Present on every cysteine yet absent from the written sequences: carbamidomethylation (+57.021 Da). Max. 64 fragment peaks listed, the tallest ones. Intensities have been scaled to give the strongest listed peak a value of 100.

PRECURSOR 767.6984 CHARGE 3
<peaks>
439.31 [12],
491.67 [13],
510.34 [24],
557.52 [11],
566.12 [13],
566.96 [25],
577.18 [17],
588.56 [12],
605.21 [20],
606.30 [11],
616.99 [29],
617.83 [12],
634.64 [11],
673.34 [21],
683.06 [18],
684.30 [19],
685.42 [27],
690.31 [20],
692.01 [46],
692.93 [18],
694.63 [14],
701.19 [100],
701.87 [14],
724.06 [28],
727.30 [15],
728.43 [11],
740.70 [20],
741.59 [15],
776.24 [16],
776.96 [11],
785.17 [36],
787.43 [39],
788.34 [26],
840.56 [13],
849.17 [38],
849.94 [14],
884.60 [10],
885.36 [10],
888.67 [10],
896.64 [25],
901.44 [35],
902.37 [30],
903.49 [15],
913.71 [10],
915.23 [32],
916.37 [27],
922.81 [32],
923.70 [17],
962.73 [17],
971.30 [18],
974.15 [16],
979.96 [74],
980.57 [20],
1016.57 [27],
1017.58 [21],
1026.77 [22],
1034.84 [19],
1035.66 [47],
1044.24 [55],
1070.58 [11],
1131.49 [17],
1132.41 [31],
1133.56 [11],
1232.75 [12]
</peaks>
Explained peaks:
ion	m/z
y3+	439.31
y4+	510.34
y5+	673.34
y6+	788.34
y7+	916.37
y9+	1131.49
y10++	616.99
y12++	701.19
y14++	785.17
y15++	849.17
y16++	922.81
y17++	979.96
b5+	605.21
b8+	901.44
b16++	896.64
Likeliest peptide: NTQNFKPAPATNTQN[+0.9840]YATYR
Assignment confidence: 0.40
Close rivals: NTQNFKPAPATNTQ[+0.9840]NYATYR - 0.35; NTQNFKPAPATN[+0.9840]TQNYATYR - 0.25
Localization is not certain.

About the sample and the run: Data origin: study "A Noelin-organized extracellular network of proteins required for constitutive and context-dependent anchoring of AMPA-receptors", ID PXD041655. The study covers Mus musculus and Rattus norvegicus. Sample conditions: method: Orbitrap Elite, nanoLC-MS/MS, CID top-10, positive; genotype: wild type; treatment: affinity purification with anti-GluA1-4 antibody mix. The proteins underwent trypsin digestion. Fragmentation mode: CID. Expect fragment mass errors of up to 0.5 m/z.